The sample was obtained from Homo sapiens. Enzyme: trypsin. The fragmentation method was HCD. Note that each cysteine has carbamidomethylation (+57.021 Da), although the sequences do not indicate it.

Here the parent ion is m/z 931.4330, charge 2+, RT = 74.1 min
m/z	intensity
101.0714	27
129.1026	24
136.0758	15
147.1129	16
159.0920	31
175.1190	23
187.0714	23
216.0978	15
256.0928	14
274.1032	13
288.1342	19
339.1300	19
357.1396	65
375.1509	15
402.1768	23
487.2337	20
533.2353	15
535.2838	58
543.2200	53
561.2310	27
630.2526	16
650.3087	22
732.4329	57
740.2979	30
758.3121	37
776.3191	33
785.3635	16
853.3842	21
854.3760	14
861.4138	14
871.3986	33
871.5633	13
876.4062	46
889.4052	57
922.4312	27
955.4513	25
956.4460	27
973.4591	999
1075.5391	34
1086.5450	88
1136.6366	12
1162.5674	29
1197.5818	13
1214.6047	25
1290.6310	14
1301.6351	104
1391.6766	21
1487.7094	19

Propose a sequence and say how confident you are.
{"DASTWSQIPPEDTASTR": "99%"}

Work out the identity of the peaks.
101.0714 Q immonium | 159.0920 W immonium | 175.1190 y(1)+ | 187.0714 b(2)+ | 216.0978 int SQ | 256.0928 b(3)-H2O+ | 274.1032 b(3)+ | 288.1342 int TW | 357.1396 b(4)-H2O+ | 375.1509 b(4)+ | 402.1768 int WSQ | 487.2337 y(9)++ | 533.2353 a(5)+ | 535.2838 y(5)+ | 543.2200 b(5)-H2O+ | 561.2310 b(5)+ | 630.2526 b(6)-H2O+ | 650.3087 y(6)+ | 758.3121 b(7)-H2O+ | 776.3191 b(7)+ | 861.4138 a(8)+ | 871.3986 b(8)-H2O+ | 876.4062 y(8)+ | 889.4052 b(8)+ | 922.4312 prec-H2O++ | 955.4513 y(9)-H2O+ | 956.4460 y(9)-H2O+ iso1 | 973.4591 y(9)+ | 1086.5450 y(10)+ | 1197.5818 y(11)-NH3+ | 1214.6047 y(11)+ | 1301.6351 y(12)+ | 1487.7094 y(13)+

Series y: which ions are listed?
y1, y5, y6, y8, y9, y10, y11, y12 and y13.

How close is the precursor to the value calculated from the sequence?
The m/z calculates to 931.4318, so the error is +1.3 ppm.